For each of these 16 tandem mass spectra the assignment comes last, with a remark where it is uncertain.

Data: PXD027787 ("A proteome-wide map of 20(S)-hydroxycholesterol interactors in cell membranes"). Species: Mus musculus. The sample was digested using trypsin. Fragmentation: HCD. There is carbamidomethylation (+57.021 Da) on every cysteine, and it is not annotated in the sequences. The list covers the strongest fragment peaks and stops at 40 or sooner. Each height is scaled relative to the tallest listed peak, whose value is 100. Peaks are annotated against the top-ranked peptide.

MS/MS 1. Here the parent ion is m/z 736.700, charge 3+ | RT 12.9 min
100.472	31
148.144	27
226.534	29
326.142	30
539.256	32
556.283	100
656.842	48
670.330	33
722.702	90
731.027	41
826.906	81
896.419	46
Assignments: {"656.84": "y12++", "826.91": "y15++", "556.28": "b4+", "670.33": "b5+", "896.42": "b7+", "539.26": "b4-NH3+", "731.03": "p-NH3+++"}
Candidate: [Carbamyl]-QRLDNPEPISNGRPQSNSR
Confidence: 40%

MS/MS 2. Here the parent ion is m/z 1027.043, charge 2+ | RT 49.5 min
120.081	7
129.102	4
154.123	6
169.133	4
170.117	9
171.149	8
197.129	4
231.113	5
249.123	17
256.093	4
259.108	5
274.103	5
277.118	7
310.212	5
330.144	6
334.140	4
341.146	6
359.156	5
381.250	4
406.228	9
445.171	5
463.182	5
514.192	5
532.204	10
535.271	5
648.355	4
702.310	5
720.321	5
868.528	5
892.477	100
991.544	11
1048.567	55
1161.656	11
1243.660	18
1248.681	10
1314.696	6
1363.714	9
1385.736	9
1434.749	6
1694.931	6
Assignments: {"1243.66": "y10+", "1314.70": "y11+", "1385.74": "y12+", "1694.93": "y15+", "359.16": "b3+", "129.10": "y1-H2O+", "341.15": "b3-H2O+"}
Candidate: [Carbamyl]-DSLPVIAAPSMWTRPQIK
Confidence: 30%

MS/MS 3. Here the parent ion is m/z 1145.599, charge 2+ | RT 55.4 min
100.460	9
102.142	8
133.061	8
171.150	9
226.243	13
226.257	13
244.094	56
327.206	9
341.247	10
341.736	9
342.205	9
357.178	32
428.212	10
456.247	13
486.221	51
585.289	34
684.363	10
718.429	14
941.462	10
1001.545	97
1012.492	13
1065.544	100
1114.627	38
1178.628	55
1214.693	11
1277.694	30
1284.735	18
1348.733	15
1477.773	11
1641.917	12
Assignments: {"1065.54": "y9+", "1178.63": "y10+", "1277.69": "y11+", "1348.73": "y12+", "1477.77": "y13+", "244.09": "b2+", "357.18": "b3+", "486.22": "b4+", "585.29": "b5+", "684.36": "b6+", "941.46": "b8+", "1012.49": "b9+", "718.43": "y6-CH4SO+", "1001.55": "y9-CH4SO+", "1114.63": "y10-CH4SO+", "1284.74": "y12-CH4SO+", "327.21": "int VVQ", "342.21": "int LEV", "428.21": "int VQEA", "456.25": "int EVVQ"}
Candidate: DQLEVVQEAVLPADIM[Oxidation]FSLR at M+1
Confidence: 99%
Calculated monoisotopic mass: 2288.1722 Da; Stretches of unproven order: D1-Q2, P12-R20

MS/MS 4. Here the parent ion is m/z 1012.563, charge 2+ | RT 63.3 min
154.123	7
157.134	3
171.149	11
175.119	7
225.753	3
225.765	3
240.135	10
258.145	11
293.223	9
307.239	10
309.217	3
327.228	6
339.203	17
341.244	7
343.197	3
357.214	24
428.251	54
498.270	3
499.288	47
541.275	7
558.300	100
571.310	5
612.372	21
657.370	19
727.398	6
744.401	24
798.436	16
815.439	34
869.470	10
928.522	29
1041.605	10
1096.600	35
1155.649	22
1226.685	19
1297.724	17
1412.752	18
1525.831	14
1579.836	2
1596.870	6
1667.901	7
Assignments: {"175.12": "y1+", "558.30": "y5+", "657.37": "y6+", "744.40": "y7+", "815.44": "y8+", "928.52": "y9+", "1041.61": "y10+", "1155.65": "y11+", "1226.69": "y12+", "1297.72": "y13+", "1412.75": "y14+", "1525.83": "y15+", "1596.87": "y16+", "1667.90": "y17+", "258.15": "b2+", "357.21": "b3+", "428.25": "b4+", "499.29": "b5+", "612.37": "b6+", "727.40": "b7+", "798.44": "b8+", "869.47": "b9+", "1096.60": "b11+", "541.28": "y5-NH3+", "1579.84": "y16-NH3+", "240.14": "b2-H2O+", "339.20": "b3-H2O+", "343.20": "int TVAA"}
Candidate: [Carbamyl]-ITVAALDAANLLASVPASQR
Confidence: 90%
Calculated monoisotopic mass: 2023.1062 Da; Stretches of unproven order: I1-T2, P16-Q19

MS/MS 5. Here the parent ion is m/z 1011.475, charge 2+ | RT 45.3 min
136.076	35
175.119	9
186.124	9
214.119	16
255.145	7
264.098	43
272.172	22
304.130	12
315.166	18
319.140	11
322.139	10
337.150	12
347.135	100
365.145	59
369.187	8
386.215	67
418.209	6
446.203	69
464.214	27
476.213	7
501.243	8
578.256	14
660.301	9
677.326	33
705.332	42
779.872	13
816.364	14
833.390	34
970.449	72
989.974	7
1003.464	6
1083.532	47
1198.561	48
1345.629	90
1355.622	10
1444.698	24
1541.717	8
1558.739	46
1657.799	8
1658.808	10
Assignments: {"175.12": "y1+", "272.17": "y2+", "386.22": "y3+", "501.24": "y4+", "705.33": "y6+", "833.39": "y7+", "970.45": "y8+", "1083.53": "y9+", "1198.56": "y10+", "1345.63": "y11+", "1444.70": "y12+", "1558.74": "y13+", "779.87": "y13++", "1657.80": "y14+", "264.10": "b2+", "365.15": "b3+", "464.21": "b4+", "578.26": "b5+", "677.33": "b6+", "255.15": "y2-NH3+", "369.19": "y3-NH3+", "816.36": "y7-NH3+", "1541.72": "y13-NH3+", "347.14": "b3-H2O+", "446.20": "b4-H2O+", "660.30": "b6-NH3+", "337.15": "a3+", "186.12": "int VN-CO", "214.12": "int VN", "315.17": "int TVN", "476.21": "int NVFD", "136.08": "Imm-Y", "1658.81": "y14+ iso1"}
Candidate: [Carbamyl]-GYTVNVFDIHQGFDNPR
Confidence: 90%
Calculated monoisotopic mass: 2020.9391 Da; Stretches of unproven order: G1-Y2, G12-F13

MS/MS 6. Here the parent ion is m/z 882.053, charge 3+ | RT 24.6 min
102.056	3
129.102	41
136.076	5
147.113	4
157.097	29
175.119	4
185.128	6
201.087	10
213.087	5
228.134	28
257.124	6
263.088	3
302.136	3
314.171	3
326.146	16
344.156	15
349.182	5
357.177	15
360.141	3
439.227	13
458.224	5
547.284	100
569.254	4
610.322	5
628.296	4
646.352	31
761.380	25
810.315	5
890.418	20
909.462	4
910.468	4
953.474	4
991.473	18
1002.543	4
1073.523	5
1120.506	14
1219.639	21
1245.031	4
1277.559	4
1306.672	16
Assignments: {"175.12": "y1+", "349.18": "y3+", "547.28": "y5+", "646.35": "y6+", "761.38": "y7+", "890.42": "y8+", "991.47": "y9+", "1120.51": "y10+", "157.10": "b1+", "228.13": "b2+", "357.18": "b3+", "458.22": "b4+", "569.25": "b5-H2O+", "129.10": "a1+", "201.09": "int AE", "302.14": "int AET", "360.14": "int ETE", "102.06": "Imm-E"}
Candidate: [Carbamyl]-LAETEETDKSETM[Oxidation]ETEDVPTSSR
Confidence: 90%
Calculated monoisotopic mass: 2643.1341 Da; Stretches of unproven order: E5-M13, P19-T20

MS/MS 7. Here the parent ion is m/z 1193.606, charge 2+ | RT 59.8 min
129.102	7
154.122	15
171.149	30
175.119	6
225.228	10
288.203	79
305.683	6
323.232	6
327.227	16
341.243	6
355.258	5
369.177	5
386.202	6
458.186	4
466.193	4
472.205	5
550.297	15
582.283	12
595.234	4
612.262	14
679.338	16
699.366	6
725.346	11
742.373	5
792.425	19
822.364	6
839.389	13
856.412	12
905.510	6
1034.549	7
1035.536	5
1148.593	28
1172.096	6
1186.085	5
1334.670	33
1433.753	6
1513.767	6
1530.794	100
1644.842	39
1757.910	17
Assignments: {"175.12": "y1+", "288.20": "y2+", "550.30": "y4+", "679.34": "y5+", "792.43": "y6+", "905.51": "y7+", "1034.55": "y8+", "1148.59": "y9+", "1334.67": "y10+", "1433.75": "y11+", "1530.79": "y12+", "1644.84": "y13+", "1757.91": "y14+", "386.20": "b3+", "742.37": "b6+", "856.41": "b7+", "1513.77": "y12-NH3+", "369.18": "b3-NH3+", "612.26": "b5-NH3+", "725.35": "b6-NH3+", "839.39": "b7-NH3+", "458.19": "int VDNE", "472.21": "int DNEL"}
Candidate: [Carbamyl]-KVDNELNPVWNEILEFDLR
Confidence: 85%
Calculated monoisotopic mass: 2385.1965 Da; Stretches of unproven order: K1-D3, N4-E5, F16-D17

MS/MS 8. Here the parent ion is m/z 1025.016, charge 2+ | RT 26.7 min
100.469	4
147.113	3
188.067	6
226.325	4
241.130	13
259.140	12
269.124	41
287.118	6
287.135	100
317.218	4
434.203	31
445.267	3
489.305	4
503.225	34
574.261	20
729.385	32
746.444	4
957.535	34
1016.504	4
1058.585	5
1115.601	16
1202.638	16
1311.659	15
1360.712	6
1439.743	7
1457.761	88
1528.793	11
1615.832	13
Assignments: {"147.11": "y1+", "317.22": "y3+", "489.31": "y5+", "746.44": "y7+", "957.54": "y9+", "1058.59": "y10+", "1115.60": "y11+", "1202.64": "y12+", "1360.71": "y14+", "1457.76": "y15+", "729.39": "y15++", "1528.79": "y16+", "1615.83": "y17+", "188.07": "b2+", "287.14": "b3+", "434.20": "b4+", "1439.74": "y15-H2O+", "269.12": "b3-H2O+", "503.23": "b5-H2O+", "574.26": "b6-H2O+", "259.14": "a3+", "1016.50": "p-NH3++"}
Candidate: [Carbamyl]-GSVFSAPSASGTPNKETAGLK
Confidence: 85%
Calculated monoisotopic mass: 2048.0174 Da; Stretches of unproven order: G1-S2, S8-A9, P13-N14, K15-E16, T17-A18, G19-L20

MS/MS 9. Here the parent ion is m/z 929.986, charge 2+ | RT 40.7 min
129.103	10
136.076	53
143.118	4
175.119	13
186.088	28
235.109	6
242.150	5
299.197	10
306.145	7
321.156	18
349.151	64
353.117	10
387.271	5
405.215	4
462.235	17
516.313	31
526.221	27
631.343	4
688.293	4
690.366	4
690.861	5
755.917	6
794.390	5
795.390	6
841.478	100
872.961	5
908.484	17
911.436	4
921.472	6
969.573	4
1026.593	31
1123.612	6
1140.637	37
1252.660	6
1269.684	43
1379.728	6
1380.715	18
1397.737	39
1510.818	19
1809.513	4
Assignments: {"175.12": "y1+", "387.27": "y3+", "516.31": "y4+", "631.34": "y5+", "841.48": "y7+", "969.57": "y8+", "1026.59": "y9+", "1140.64": "y10+", "1269.68": "y11+", "1397.74": "y12+", "1510.82": "y13+", "755.92": "y13++", "872.96": "y15++", "186.09": "b2+", "349.15": "b3+", "462.24": "b4+", "1123.61": "y10-NH3+", "1252.66": "y11-NH3+", "1379.73": "y12-H2O+", "1380.72": "y12-NH3+", "690.37": "y12-H2O++", "690.86": "y12-NH3++", "321.16": "a3+", "921.47": "p-NH3++", "235.11": "int AY", "242.15": "int LQ", "405.22": "int YLQ", "136.08": "Imm-Y"}
Candidate: [Carbamyl]-AAYLQENGKPLDEVLR
Confidence: 85%
Calculated monoisotopic mass: 1857.9585 Da; Stretches of unproven order: P10-L11, V14-L15

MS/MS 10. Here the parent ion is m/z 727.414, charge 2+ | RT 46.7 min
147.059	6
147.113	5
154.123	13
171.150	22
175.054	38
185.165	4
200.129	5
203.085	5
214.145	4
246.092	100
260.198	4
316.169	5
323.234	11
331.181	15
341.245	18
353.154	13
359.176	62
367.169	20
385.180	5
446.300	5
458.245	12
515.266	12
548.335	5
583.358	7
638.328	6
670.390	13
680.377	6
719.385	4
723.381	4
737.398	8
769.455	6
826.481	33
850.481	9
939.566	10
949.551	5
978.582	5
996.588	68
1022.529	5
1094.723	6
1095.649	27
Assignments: {"147.11": "y1+", "260.20": "y2+", "446.30": "y4+", "583.36": "y5+", "670.39": "y6+", "769.46": "y7+", "826.48": "y8+", "939.57": "y9+", "996.59": "y10+", "1095.65": "y11+", "548.34": "y11++", "175.05": "b1+", "246.09": "b2+", "359.18": "b3+", "458.25": "b4+", "515.27": "b5+", "978.58": "y10-H2O+", "147.06": "a1+", "331.18": "a3+"}
Candidate: [Carbamyl]-MALVGLGVSHSVLK
Confidence: 90%
Calculated monoisotopic mass: 1452.8123 Da; Stretches of unproven order: S11-V12

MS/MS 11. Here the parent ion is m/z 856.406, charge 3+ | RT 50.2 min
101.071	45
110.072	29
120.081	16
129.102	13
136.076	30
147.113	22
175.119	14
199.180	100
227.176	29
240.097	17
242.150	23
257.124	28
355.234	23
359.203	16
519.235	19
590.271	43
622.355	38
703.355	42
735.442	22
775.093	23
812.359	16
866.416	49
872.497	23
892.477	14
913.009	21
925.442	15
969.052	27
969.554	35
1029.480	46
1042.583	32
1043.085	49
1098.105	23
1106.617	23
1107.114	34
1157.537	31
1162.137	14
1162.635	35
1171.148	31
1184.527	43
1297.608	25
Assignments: {"175.12": "y1+", "359.20": "y3+", "519.24": "y4+", "590.27": "y5+", "703.36": "y6+", "866.42": "y7+", "1029.48": "y8+", "1157.54": "y9+", "812.36": "b7+", "925.44": "b8+", "1184.53": "b11+", "1297.61": "b12+", "355.23": "int ILQ", "101.07": "Imm-Q", "110.07": "Imm-H", "136.08": "Imm-Y"}
Candidate: MVEEHSVLSGDILQYYLACSPR
Confidence: 90%
Calculated monoisotopic mass: 2566.2196 Da; Stretches of unproven order: M1-V7, S9-D11, S20-P21

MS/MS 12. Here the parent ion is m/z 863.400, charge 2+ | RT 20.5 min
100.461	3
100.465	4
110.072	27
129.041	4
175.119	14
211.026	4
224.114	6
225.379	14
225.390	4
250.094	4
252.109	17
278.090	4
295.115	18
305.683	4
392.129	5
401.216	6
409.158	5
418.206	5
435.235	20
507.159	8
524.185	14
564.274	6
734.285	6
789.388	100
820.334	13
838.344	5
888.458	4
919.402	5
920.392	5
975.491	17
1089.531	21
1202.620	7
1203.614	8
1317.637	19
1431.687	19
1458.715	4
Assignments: {"175.12": "y1+", "435.24": "y3+", "564.27": "y4+", "789.39": "y6+", "888.46": "y7+", "975.49": "y8+", "1089.53": "y9+", "1202.62": "y10+", "1317.64": "y11+", "1431.69": "y12+", "295.12": "b2+", "409.16": "b3+", "524.19": "b4+", "838.34": "b7+", "418.21": "y3-NH3+", "278.09": "b2-NH3+", "392.13": "b3-NH3+", "507.16": "b4-NH3+", "734.29": "b6-NH3+", "820.33": "b7-H2O+", "919.40": "b8-H2O+", "920.39": "b8-NH3+", "224.11": "int HN-CO", "252.11": "int HN", "110.07": "Imm-H", "1203.61": "y10+ iso1"}
Candidate: [Carbamyl]-NHNDLNSVPQEPYR
Confidence: 85%
Calculated monoisotopic mass: 1724.7867 Da; Stretches of unproven order: N1-H2, P9-Q10, P12-Y13

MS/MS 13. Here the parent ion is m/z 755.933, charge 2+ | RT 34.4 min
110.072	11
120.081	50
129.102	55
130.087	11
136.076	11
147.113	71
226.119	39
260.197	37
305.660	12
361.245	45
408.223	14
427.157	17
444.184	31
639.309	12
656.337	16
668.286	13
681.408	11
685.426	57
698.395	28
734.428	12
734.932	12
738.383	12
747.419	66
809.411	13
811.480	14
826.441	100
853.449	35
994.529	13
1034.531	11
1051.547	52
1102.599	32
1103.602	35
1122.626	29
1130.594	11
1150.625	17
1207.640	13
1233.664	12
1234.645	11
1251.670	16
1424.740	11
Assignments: {"147.11": "y1+", "260.20": "y2+", "361.25": "y3+", "685.43": "y7+", "444.18": "b3+", "656.34": "b5+", "826.44": "b7+", "994.53": "b9+", "1051.55": "b10+", "1150.63": "b11+", "1251.67": "b12+", "129.10": "y1-H2O+", "130.09": "y1-NH3+", "427.16": "b3-NH3+", "639.31": "b5-NH3+", "738.38": "b6-NH3+", "809.41": "b7-NH3+", "1034.53": "b10-NH3+", "1233.66": "b12-H2O+", "1234.65": "b12-NH3+", "1122.63": "a11+", "747.42": "p-NH3++", "226.12": "int PAG"}
Candidate: [Carbamyl]-REDLVVAPAGVTLK
Confidence: 75%

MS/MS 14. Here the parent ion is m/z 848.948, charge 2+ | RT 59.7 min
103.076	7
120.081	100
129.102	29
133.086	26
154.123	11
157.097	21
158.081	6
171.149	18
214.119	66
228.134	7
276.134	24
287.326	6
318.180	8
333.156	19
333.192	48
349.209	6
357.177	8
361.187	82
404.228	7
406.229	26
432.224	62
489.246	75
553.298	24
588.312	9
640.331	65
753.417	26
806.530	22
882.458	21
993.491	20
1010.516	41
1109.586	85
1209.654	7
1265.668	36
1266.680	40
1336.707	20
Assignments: {"349.21": "y3+", "406.23": "y4+", "553.30": "y5+", "640.33": "y6+", "753.42": "y7+", "882.46": "y8+", "1010.52": "y9+", "1109.59": "y10+", "1265.67": "y12+", "1336.71": "y13+", "157.10": "b1+", "214.12": "b2+", "361.19": "b3+", "432.22": "b4+", "489.25": "b5+", "588.31": "b6+", "993.49": "y9-NH3+", "129.10": "a1+", "333.19": "a3+", "404.23": "a4+", "228.13": "int VQ", "276.13": "int GFA", "333.16": "int GFAG", "357.18": "int VQE", "120.08": "Imm-F", "1266.68": "y12+ iso1"}
Candidate: [Carbamyl]-LGFAGVVQEISFGTTK
Confidence: 90%
Calculated monoisotopic mass: 1695.8832 Da; Stretches of unproven order: T14-K16

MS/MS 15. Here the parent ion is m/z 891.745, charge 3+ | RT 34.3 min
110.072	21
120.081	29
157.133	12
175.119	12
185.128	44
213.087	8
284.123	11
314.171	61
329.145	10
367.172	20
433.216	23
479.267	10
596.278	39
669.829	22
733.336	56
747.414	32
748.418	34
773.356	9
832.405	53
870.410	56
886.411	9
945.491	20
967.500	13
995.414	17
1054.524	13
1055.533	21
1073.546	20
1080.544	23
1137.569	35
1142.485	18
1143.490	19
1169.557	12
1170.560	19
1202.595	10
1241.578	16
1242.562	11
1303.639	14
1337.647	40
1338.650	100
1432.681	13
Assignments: {"175.12": "y1+", "433.22": "y4+", "596.28": "y5+", "733.34": "y6+", "367.17": "y6++", "832.41": "y7+", "945.49": "y8+", "1073.55": "y9+", "1202.60": "y10+", "1303.64": "y11+", "1432.68": "y12+", "329.15": "b3+", "995.41": "b10+", "1142.49": "b11+", "1055.53": "y9-H2O+", "110.07": "Imm-H", "120.08": "Imm-F", "1143.49": "b11+ iso1"}
Candidate: [Carbamyl]-GIDSEGHAANFVETEQIVHYSGNR
Confidence: 80%

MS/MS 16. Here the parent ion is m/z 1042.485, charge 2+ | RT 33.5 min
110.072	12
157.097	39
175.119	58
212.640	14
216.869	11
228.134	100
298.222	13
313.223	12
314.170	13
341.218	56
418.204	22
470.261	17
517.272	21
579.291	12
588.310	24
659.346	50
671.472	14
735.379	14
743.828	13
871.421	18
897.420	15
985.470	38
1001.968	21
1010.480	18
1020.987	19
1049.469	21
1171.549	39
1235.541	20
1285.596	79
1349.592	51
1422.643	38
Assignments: {"175.12": "y1+", "418.20": "y3+", "517.27": "y4+", "588.31": "y5+", "659.35": "y6+", "1049.47": "y9+", "1235.54": "y10+", "1349.59": "y11+", "743.83": "y12++", "157.10": "b1+", "228.13": "b2+", "341.22": "b3+", "470.26": "b4+", "735.38": "b6+", "871.42": "y8-CH4SO+", "985.47": "y9-CH4SO+", "1171.55": "y10-CH4SO+", "1285.60": "y11-CH4SO+", "1422.64": "y12-CH4SO+", "313.22": "a3+", "1010.48": "p-CH4SO++", "314.17": "int ALE", "110.07": "Imm-H"}
Candidate: [Carbamyl]-LALEQHNWNM[Oxidation]EAAVQDR
Confidence: 90%
Calculated monoisotopic mass: 2082.9541 Da; Stretches of unproven order: N9-E11, Q15-D16